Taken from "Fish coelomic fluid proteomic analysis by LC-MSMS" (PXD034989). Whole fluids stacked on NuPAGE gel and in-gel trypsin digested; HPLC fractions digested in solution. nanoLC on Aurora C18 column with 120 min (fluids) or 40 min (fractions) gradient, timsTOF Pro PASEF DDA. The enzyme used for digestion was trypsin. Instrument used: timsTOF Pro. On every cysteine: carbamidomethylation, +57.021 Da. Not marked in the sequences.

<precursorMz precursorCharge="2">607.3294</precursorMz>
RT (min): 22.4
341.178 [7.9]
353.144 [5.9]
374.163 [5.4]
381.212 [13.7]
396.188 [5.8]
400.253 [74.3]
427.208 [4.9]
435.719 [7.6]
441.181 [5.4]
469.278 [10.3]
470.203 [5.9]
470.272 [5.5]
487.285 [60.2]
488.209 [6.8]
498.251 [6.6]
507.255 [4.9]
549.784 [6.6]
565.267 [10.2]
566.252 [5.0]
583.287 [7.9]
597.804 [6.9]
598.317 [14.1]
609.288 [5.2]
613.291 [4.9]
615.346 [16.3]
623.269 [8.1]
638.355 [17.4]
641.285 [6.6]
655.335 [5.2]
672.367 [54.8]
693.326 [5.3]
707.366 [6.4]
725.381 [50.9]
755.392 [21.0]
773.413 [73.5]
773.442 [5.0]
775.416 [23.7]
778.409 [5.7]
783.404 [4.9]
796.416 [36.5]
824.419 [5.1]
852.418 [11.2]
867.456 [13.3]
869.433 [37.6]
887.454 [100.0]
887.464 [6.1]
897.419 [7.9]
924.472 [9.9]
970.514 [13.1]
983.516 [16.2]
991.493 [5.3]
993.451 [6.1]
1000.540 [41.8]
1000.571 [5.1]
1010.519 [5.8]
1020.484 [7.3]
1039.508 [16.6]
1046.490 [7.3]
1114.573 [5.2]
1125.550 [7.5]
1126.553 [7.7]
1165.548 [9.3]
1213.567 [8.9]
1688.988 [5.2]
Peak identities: 400.253 is y4, 487.285 is y5 +S, 615.346 is y6 +Q, 672.367 is y7 +G, 773.413 is y8 +T, 887.454 is y9 +N, 1000.540 is y10 +L, 1114.573 is y11 +N, 469.278 is y5-H2O, 655.335 is y7-NH3, 755.392 is y8-H2O, 869.433 is y9-H2O, 435.719 is y9-NH3^2, 983.516 is y10-NH3, 598.317 is parent-H2O^2, 341.178 is internal-SPGV, 374.163 is internal-TGQS
Interpretation: VNLNTGQSPGVK
Certainty: 0.99
PTMs: none | Calculated mass: 1212.6463 Da | Error: -1.6 ppm | Share of listed intensity explained: 56% | Backbone bonds with an ion: 8 of 11 | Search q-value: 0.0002 | Measured neutral mass: 1212.644 Da | Order taken from the database: P9-K12